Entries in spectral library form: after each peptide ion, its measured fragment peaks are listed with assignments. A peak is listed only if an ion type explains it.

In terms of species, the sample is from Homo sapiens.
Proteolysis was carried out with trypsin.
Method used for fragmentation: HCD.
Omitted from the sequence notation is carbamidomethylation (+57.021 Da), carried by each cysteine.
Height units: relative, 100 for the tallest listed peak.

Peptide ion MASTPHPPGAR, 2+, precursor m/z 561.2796
[
- 110.071   9 = imm. H
- 175.090   22 = a2
- 175.119   13 = y1
- 203.084   19 = b2
- 207.124   14 = internal-PH-CO
- 235.119   29 = internal-PH
- 249.145   4 = y5(2+)
- 272.106   10 = b3-H2O
- 290.116   6 = b3
- 317.674   10 = y6(2+)
- 323.171   2 = internal-PPGA
- 336.168   2 = internal-TPH
- 366.202   13 = y7(2+)
- 373.153   6 = b4-H2O
- 383.203   2 = y4-NH3
- 400.230   10 = y4
- 460.239   3 = y9(2+)
- 480.257   11 = y5-NH3
- 495.759   4 = y10(2+)
- 497.283   100 = y5
- 552.273   2 = parent-H2O(2+)
- 597.282   5 = a6
- 625.274   3 = b6
- 634.341   14 = y6
- 714.375   2 = y7-NH3
- 731.394   62 = y7
- 832.443   5 = y8
- 919.474   14 = y9
- 990.510   6 = y10
]
Assignment confidence: near certain

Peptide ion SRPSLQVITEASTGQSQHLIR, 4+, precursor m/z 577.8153
[
- 110.071   8 = imm. H
- 131.082   5 = internal-AS-CO
- 158.093   18 = y1-NH3
- 159.076   8 = internal-AS
- 175.119   48 = y1
- 203.103   9 = internal-TE-CO
- 215.138   5 = internal-IT
- 228.133   5 = internal-QV
- 231.098   15 = internal-TE
- 244.141   7 = b2
- 262.151   100 = b5-H2O(2+)
- 288.204   8 = y2
- 302.134   5 = internal-TEA
- 335.188   10 = b6(2+)
- 374.168   13 = internal-STGQ
- 384.719   6 = b7(2+)
- 401.289   8 = y3
- 520.287   7 = y9(2+)
- 538.344   9 = y4
- 541.313   8 = b5
- 563.801   9 = y10(2+)
- 599.323   11 = y11(2+)
- 654.831   6 = y12-H2O(2+)
- 663.843   5 = y12(2+)
- 666.401   5 = y5
- 669.369   36 = b6
- 714.365   5 = b14(2+)
- 740.442   14 = a7
- 753.436   15 = y6
- 768.432   26 = b7
- 881.511   7 = b8
- 938.518   16 = y8
- 1039.568   5 = y9
- 1126.587   8 = y10
- 1197.629   8 = y11
]
Assignment confidence: near certain